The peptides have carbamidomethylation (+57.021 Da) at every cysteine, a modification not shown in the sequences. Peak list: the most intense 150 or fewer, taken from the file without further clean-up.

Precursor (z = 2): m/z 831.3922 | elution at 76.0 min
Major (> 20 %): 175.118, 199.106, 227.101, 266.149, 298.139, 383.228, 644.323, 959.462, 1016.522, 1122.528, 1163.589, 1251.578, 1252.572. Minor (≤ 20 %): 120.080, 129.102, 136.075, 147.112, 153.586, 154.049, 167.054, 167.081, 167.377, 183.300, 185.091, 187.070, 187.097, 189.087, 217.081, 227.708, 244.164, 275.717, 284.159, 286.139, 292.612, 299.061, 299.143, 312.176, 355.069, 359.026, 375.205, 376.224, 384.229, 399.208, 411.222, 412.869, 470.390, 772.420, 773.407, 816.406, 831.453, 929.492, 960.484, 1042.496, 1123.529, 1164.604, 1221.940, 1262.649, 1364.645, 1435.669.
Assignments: 120.080 -> imm F, 136.075 -> imm Y, 175.118 -> y1, 187.070 -> internal GE, 199.106 -> a2, 227.101 -> b2, 298.139 -> b3, 299.143 -> b3 isotope, 312.176 -> y2, 383.228 -> a4, 384.229 -> a4 isotope, 399.208 -> y3, 411.222 -> b4, 773.407 -> y6, 959.462 -> y8, 1122.528 -> y9, 1123.529 -> y9 isotope, 1251.578 -> y10, 1252.572 -> y10 isotope, 1364.645 -> y11
Peptide matches: {"PEAIEYGENFISHR": "very high, 99%"}
Mods: none | Molecular formula: C74H108N20O24 | Theoretical neutral mass: 1660.7845 Da | Cleavages seen: 9 of 13 | Neutral mass: 1660.770 Da | Order not shown by the fragments: P1-E2, G7-E8, N9-I11

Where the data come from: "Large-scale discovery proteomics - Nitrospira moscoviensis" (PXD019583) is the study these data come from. The sample analysed here came from Nitrospira moscoviensis. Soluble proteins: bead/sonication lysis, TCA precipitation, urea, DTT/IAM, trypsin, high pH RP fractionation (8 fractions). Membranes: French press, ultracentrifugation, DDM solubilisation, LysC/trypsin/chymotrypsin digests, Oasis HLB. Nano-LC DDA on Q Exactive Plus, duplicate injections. Sample conditions: run type: fraction series; strain: M-1; genome: NZ_CP011801.1; material: cells; medium: NOB mineral salts medium with nitrite; setting: membrane bioreactor, steady state; extract: soluble protein fraction, high pH reversed-phase fractionated; fraction: high pH fraction 3. Peptides were produced with trypsin as the protease.